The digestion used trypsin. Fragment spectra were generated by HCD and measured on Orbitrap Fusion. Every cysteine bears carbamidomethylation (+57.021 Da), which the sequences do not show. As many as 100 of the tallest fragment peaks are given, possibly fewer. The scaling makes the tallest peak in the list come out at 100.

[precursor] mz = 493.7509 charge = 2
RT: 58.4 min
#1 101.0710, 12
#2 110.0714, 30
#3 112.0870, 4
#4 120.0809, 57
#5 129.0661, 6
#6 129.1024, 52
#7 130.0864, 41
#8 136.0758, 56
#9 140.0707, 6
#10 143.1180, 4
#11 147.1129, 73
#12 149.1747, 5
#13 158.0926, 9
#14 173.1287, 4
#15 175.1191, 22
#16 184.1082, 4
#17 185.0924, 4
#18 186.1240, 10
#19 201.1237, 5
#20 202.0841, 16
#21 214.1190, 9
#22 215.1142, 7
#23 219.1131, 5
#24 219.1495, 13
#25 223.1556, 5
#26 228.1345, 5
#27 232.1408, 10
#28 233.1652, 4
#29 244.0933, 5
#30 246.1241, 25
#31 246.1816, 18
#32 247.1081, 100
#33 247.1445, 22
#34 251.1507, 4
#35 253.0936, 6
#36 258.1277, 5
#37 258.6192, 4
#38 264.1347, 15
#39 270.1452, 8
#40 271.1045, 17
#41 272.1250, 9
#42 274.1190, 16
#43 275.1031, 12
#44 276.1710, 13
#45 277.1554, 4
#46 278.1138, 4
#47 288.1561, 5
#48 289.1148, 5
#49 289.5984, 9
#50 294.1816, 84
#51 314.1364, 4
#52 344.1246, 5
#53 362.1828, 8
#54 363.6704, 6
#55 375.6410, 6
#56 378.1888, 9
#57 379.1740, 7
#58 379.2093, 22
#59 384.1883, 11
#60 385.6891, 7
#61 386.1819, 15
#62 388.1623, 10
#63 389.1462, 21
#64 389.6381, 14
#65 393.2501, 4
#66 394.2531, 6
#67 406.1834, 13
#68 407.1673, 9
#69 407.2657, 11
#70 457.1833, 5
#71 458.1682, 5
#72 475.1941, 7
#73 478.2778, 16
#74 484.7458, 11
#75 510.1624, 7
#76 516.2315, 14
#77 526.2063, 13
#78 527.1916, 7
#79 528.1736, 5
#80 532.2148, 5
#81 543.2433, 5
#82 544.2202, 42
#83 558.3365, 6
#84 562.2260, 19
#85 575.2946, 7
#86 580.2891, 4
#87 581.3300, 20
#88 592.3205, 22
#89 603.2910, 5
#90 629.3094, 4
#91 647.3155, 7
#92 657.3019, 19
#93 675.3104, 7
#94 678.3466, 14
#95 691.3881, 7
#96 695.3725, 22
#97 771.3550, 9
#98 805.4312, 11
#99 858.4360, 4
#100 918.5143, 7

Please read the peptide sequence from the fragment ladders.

The precursor ion (m/z 493.7509, charge 2+) has a neutral mass of 985.487 Da.

Reading from the C-terminal end, the y series starts at water plus a proton (19.018):
y1 147.1129: +128.0951 = K
y2 294.1816: +147.0687 = F
y3 407.2657: +113.0841 = L/I
y5 581.3300: +174.0643 = possibly S + S
y6 695.3725: +114.0425 = N
y7 858.4360: +163.0635 = Y
Interval from the last y ion to the full peptide (MH+): 128.06 = Q

The steps fix QYN<174.0643>LFK, where a mass stands for residues that they leave open. Leu and Ile weigh the same, so both are written L.

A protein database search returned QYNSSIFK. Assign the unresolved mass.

- SS: calculated 174.064, observed 174.0643
The whole peptide comes to 985.487 Da, against 985.487 measured.

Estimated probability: 0.99
Peak annotations: 147.11 y1; 294.18 y2; 407.27 y3; 581.33 y5; 695.37 y6; 858.44 y7; 129.10 y1-H2O; 130.09 y1-NH3; 276.17 y2-H2O; 277.16 y2-NH3; 678.35 y6-NH3; 274.12 b2-H2O; 275.10 b2-NH3; 388.16 b3-H2O; 389.15 b3-NH3; 475.19 b4-H2O; 562.23 b5-H2O; 675.31 b6-H2O; 101.07 a1; 264.13 a2; 484.75 precursor-H2O^2; 270.15 internal-SSI-H2O; 271.10 internal-NSS-H2O; 288.16 internal-SSI; 289.11 internal-NSS; 120.08 imm. F; 136.08 imm. Y